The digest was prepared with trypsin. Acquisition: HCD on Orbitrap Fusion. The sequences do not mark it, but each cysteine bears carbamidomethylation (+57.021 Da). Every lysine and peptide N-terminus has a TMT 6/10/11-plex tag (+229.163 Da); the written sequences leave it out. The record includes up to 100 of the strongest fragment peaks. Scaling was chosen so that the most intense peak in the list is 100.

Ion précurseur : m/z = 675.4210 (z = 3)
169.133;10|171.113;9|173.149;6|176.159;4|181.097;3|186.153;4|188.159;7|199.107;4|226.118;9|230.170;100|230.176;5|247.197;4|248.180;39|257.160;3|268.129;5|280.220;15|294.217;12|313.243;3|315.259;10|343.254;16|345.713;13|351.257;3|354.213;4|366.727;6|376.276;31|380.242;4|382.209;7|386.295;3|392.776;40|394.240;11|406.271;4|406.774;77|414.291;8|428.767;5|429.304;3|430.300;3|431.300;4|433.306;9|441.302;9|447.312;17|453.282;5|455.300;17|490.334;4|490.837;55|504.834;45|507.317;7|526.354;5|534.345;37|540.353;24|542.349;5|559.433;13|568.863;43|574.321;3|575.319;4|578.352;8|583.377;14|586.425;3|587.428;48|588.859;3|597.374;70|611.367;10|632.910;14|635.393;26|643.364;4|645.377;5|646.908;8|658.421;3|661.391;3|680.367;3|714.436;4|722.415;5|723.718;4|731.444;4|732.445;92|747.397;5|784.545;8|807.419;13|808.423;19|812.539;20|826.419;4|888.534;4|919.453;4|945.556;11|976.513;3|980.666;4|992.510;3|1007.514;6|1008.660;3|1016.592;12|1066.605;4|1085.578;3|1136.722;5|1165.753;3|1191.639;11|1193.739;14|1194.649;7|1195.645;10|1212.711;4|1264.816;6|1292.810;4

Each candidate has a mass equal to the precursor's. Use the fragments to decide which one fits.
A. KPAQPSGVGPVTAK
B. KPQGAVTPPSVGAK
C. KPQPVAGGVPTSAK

The answer is C, KPQPVAGGVPTSAK.

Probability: 0.99
Explained peaks: 171.113 [internal VA], 181.097 [internal PT-H2O], 199.107 [internal PT], 226.118 [internal PQ], 230.170 [intact tag], 294.217 [b1++], 366.727 [y5++], 376.276 [y1+], 382.209 [internal PVAGG], 406.774 [b3++], 429.304 [y2-H2O+], 447.312 [y2+], 455.300 [b4++], 504.834 [b5++], 534.345 [y3+], 540.353 [b6++], 559.433 [a1+], 568.863 [b7++], 587.428 [b1+], 588.859 [b8-NH3++], 597.374 [b8++], 635.393 [y4+], 646.908 [b9++], 714.436 [y5-H2O+], 732.445 [y5+], 784.545 [a3+], 812.539 [b3+], 888.534 [y7+], 945.556 [y8+], 980.666 [a5+], 1008.660 [b5+], 1016.592 [y9+], 1136.722 [b7+], 1165.753 [a8+], 1193.739 [b8+], 1212.711 [y11+], 1264.816 [a9+], 1292.810 [b9+]